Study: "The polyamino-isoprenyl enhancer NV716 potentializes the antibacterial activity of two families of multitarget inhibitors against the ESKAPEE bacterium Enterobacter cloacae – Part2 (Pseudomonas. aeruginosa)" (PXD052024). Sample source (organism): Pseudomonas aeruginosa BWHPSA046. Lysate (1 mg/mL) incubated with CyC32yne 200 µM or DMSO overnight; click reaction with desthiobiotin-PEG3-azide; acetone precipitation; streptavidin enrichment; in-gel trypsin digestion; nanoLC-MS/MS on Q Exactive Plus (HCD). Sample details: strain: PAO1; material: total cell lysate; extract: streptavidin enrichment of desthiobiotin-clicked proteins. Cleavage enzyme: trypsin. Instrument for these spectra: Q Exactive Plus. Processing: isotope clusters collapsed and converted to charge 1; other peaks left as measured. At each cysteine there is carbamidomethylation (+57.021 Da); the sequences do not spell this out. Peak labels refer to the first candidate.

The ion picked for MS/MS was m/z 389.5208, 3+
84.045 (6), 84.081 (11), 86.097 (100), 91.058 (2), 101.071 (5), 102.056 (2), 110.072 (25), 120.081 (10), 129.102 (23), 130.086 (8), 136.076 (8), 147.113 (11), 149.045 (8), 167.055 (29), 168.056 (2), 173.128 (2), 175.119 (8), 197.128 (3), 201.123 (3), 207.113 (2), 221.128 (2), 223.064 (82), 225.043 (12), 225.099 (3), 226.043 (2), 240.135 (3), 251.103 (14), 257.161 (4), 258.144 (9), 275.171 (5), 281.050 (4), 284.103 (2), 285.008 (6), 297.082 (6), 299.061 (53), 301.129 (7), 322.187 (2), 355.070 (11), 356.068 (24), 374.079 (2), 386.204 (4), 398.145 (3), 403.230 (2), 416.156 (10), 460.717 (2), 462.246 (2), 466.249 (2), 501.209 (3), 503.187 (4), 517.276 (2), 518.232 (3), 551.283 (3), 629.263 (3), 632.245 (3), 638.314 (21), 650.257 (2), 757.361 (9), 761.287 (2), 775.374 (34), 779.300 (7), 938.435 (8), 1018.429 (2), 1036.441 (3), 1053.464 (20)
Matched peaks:
147.113: y1 +K
275.171: y2 +Q
551.283: y4 +FE
638.314: y5 +S
775.374: y6 +H
938.435: y7 +Y
1053.464: y8 +D
129.102: y1-H2O
130.086: y1-NH3
257.161: y2-H2O
258.144: y2-NH3
386.204: y3-H2O
757.361: y6-H2O
460.717: y7-H2O++
1036.441: y8-NH3
518.232: y8-H2O++
201.123: a2
225.099: internal-HS
301.129: internal-YH
416.156: internal-DYH
501.209: internal-HSFE
503.187: internal-DYHS
84.045: imm(E-H2O)
84.081: imm(K-NH3)
86.097: imm(L/I)
101.071: imm(Q)
102.056: imm(E)
110.072: imm(H)
120.081: imm(F)
136.076: imm(Y)
Peptide call: IDYHSFEQK
Conf.: confident, 99%
Formula: C53H75N13O17 | Error: +0.2 ppm | Explained intensity: 54% | Residues the ladder does not order: F6-E7